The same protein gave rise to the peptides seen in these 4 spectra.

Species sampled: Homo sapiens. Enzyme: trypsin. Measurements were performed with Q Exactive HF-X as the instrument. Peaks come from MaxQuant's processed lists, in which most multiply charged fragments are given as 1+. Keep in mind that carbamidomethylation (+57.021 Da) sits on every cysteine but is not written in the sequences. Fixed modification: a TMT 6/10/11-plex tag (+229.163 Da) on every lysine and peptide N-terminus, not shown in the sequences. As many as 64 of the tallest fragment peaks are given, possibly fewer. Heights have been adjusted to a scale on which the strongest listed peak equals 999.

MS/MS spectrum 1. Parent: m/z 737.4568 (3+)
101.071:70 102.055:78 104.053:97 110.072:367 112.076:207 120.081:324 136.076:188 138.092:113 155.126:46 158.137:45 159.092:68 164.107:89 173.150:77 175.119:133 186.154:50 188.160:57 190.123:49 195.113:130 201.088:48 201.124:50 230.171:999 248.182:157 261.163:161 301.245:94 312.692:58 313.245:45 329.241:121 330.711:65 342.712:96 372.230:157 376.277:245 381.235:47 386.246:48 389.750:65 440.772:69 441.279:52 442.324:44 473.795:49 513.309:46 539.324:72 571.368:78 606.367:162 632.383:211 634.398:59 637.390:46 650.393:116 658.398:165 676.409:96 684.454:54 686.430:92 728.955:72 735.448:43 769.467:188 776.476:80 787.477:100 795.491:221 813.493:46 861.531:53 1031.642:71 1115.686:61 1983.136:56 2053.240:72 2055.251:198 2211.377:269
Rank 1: VLELLKQYQNFK
Chance of being right: 0.99
Next best: n/a
Marked peaks: {"immonium Q": 101.071, "immonium E": 102.055, "immonium F": 120.081, "immonium Y": 136.076, "tag ion": 230.171, "a1": 301.245, "b1": 329.241, "y1": 376.277, "b2": 442.324, "b3": 571.368, "y3": 637.390, "b4": 684.454}

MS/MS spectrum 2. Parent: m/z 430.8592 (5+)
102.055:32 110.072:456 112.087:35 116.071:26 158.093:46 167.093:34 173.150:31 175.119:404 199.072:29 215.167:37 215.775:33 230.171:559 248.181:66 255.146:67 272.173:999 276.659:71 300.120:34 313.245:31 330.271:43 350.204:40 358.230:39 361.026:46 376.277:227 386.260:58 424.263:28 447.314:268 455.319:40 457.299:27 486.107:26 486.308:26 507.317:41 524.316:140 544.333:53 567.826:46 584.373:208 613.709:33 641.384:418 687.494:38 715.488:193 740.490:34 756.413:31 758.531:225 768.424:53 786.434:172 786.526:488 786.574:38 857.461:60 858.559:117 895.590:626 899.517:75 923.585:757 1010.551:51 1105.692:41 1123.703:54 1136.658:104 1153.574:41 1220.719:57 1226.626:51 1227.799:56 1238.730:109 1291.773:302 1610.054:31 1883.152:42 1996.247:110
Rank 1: QKAHVTDPKADPR
Chance of being right: 0.99
Next best: n/a
Marked peaks: {"immonium H": 110.072, "immonium R-17": 112.087, "y1-17": 158.093, "y1": 175.119, "tag ion": 230.171, "y2-17": 255.146, "y2": 272.173, "b1": 358.230, "internal PK": 455.319, "internal KAD": 544.333, "internal DPKA": 641.384, "a2": 687.494, "b2": 715.488, "a3": 758.531, "b3": 786.526, "a4": 895.590, "b4": 923.585, "y7-17": 1010.551, "b6-18": 1105.692, "b6": 1123.703, "b7-18": 1220.719, "b7": 1238.730}

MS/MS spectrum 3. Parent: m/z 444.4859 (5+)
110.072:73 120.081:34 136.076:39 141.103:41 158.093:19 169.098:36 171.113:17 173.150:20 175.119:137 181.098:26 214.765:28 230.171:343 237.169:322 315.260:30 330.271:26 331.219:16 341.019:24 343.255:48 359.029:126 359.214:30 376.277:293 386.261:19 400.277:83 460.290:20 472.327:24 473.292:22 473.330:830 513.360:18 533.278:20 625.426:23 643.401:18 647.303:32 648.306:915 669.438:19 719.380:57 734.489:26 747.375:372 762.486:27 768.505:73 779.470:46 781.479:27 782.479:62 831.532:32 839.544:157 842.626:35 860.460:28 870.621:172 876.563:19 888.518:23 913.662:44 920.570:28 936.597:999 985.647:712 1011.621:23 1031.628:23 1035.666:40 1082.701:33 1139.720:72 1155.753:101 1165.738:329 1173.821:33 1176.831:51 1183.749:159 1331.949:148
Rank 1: IGLKDPTVPAVKHR
Chance of being right: 0.99
Next best: n/a
Marked peaks: {"immonium H": 110.072, "internal PA-28": 141.103, "y1-17": 158.093, "internal PA": 169.098, "internal GL": 171.113, "y1": 175.119, "tag ion": 230.171, "a1": 315.260, "b1": 343.255, "b2": 400.277, "y6-17(2+)": 460.290, "internal KD": 473.292, "b3": 513.360, "internal PAVK": 625.426, "internal GLKD": 643.401, "y3": 669.438, "internal PAVKH": 762.486, "y4": 768.505, "y5": 839.544, "a4": 842.626, "b4": 870.621, "y6": 936.597, "b5": 985.647, "y7": 1035.666, "b6": 1082.701, "a7": 1155.753, "b7-18": 1165.738, "b7": 1183.749}

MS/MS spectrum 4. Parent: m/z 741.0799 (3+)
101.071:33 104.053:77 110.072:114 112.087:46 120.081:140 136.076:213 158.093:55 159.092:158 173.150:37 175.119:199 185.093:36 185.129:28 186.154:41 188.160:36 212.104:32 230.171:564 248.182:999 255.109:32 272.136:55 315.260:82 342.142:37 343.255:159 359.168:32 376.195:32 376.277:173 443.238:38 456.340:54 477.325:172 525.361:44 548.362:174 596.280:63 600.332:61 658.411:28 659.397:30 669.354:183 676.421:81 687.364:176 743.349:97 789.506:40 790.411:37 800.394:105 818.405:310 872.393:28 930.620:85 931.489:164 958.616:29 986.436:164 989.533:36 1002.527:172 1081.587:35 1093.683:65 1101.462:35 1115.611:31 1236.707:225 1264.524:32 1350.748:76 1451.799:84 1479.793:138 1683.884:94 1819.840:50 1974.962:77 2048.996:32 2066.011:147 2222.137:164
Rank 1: AGNQSMIALTTDLQATK
Chance of being right: 0.99
Next best: n/a
Marked peaks: {"immonium Q": 101.071, "immonium M": 104.053, "tag ion": 230.171, "y1": 376.277, "y2": 477.325, "y3": 548.362, "b4": 600.332, "y4-18": 658.411, "y4-17": 659.397, "b5-18": 669.354, "y4": 676.421, "b5": 687.364, "y5": 789.506, "a6": 790.411, "b6-18": 800.394, "b6": 818.405, "b7": 931.489, "b8": 1002.527, "b9": 1115.611}

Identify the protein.
Nesprin-2 (SYNE2, Q8WXH0).